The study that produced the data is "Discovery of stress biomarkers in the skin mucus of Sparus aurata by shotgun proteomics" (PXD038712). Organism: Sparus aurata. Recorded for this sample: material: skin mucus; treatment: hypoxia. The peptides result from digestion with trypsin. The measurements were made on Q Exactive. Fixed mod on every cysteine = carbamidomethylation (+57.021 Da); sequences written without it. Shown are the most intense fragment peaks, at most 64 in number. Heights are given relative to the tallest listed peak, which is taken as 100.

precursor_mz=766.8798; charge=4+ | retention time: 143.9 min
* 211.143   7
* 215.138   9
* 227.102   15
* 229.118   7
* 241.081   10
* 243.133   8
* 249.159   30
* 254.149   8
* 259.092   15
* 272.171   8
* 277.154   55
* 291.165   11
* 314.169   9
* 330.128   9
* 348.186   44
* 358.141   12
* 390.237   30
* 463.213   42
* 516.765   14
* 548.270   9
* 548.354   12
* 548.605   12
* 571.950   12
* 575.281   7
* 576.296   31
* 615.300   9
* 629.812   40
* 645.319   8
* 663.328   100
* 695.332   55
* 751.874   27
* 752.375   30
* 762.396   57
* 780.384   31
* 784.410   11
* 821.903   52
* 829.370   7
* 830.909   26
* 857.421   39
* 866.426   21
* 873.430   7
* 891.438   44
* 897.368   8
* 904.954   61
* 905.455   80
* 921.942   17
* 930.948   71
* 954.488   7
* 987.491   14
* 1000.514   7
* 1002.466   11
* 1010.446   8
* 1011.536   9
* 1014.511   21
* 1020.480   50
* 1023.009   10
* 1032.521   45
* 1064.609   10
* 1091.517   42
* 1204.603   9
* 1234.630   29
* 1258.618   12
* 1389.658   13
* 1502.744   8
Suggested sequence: PIAHIDHFTPEMLGTAELAEEVSLDGSGK, very high, 99%
Chemical formula: C134H210N34O46S
Calculated monoisotopic mass: 3063.4859 Da
Intensity explained: 73%
Backbone bonds with an ion: 19 of 28
Protein: T-complex protein 1 subunit delta (CCT4, A0A671TEU4)
Location: 346-374
Protein's organism: Sparus aurata
Order not fixed by the main ion series: P1-I2, A3-H7, F8-T9, P10-E11, S27-K29
Peak assignments: 211.14: b2; 215.14: int(EL-CO); 227.10: int(PE); 229.12: int(ID); 241.08: int(EE-H2O); 243.13: int(EL); 259.09: int(EE); 291.17: y3; 314.17: int(AEL); 330.13: int(AEE); 348.19: y4; 358.14: int(PEM); 463.21: y5; 516.77: b9 2+; 576.30: y6; 629.81: b11 2+; 645.32: y7-H2O; 663.33: y7; 695.33: b12 2+; 751.87: b13 2+; 752.38: b13 2+ M+1; 762.40: y8; 780.38: b14 2+; 784.41: b7; 821.90: b15-H2O 2+; 830.91: b15 2+; 857.42: b16-H2O 2+; 866.43: b16 2+; 873.43: y9-H2O; 891.44: y9; 921.94: b17-H2O 2+; 930.95: b17 2+; 987.49: b18 2+; 1002.47: y10-H2O; 1014.51: b9-H2O; 1020.48: y10; 1023.01: b19 2+; 1032.52: b9; 1091.52: y11; 1204.60: y12; 1258.62: b11; 1389.66: b12; 1502.74: b13